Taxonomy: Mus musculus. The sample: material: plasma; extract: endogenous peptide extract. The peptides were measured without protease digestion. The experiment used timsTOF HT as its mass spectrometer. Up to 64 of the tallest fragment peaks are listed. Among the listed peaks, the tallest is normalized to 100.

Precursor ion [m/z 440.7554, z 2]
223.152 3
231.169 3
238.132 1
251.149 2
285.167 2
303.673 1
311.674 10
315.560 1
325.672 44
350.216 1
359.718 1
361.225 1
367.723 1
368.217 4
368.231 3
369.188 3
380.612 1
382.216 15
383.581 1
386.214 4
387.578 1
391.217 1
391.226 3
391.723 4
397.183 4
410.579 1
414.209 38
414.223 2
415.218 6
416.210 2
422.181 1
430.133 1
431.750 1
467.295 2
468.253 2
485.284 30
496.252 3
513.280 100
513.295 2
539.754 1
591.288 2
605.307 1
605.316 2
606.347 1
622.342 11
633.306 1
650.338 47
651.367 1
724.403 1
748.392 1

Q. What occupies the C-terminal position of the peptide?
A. Residue: valine (V).

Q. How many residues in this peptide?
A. Length: 8 residues.

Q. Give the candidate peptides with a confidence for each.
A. RGAEVHLV (prob. 99%)

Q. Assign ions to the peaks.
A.
mz,ion
231.169,y2
251.149,HL internal
285.167,b3
325.672,b6 2+
368.231,y3
382.216,b7 2+
386.214,a4
397.183,b4-NH3
414.209,b4
431.750,p-H2O 2+
467.295,y4
485.284,a5
496.252,b5-NH3
513.280,b5
622.342,a6
633.306,b6-NH3
650.338,b6
724.403,y7